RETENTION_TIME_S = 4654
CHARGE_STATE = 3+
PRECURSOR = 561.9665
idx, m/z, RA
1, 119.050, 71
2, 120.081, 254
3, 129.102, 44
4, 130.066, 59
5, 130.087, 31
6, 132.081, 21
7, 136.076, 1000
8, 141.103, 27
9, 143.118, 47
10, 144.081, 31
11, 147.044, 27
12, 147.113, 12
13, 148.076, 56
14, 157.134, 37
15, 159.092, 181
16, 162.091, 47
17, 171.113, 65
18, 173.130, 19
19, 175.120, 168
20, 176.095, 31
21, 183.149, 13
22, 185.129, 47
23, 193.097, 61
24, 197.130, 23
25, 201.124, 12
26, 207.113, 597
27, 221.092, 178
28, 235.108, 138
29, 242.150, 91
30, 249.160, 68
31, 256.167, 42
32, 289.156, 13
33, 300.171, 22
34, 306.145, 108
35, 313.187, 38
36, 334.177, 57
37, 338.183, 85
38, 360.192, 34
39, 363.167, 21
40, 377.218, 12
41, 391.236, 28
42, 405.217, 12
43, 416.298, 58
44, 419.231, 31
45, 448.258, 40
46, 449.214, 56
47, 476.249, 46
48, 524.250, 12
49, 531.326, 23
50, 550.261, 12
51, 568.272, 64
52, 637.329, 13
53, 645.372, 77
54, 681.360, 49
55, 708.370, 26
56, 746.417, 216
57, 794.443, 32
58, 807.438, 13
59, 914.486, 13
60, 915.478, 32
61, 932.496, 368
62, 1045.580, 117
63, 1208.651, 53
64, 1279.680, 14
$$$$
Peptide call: YGLAAYIWTNDLKR
Assignment confidence: 99%
PTMs: none | Formula: C79H118N20O21 | Share of listed intensity explained: 75% | Bonds covered: 11 of 13 | From protein: 5-carboxymethyl-2-hydroxymuconate semialdehyde dehydrogenase (hpaE, A0AAJ6ASF2) | Measured neutral mass: 1682.878 Da
Peak identities:
136.076: immonium Y
143.118: internal GL-CO
157.134: internal LA-CO
159.092: immonium W
171.113: internal GL
175.120: y1
185.129: internal LA
193.097: a2
207.113: internal AY-CO
221.092: b2
235.108: internal AY
242.150: internal GLA
256.167: internal LAA
300.171: internal IW
306.145: internal AAY
313.187: internal GLAA
334.177: b3
377.218: a4
405.217: b4
416.298: y3
419.231: internal LAAY
448.258: a5
476.249: b5
531.326: y4
645.372: y5
746.417: y6
914.486: y7-H2O
915.478: y7-NH3
932.496: y7
1045.580: y8
1208.651: y9
1279.680: y10

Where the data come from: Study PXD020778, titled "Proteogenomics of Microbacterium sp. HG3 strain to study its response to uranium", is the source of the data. The sample is from Microbacterium sp. Protease: trypsin. Instrument = Q Exactive HF.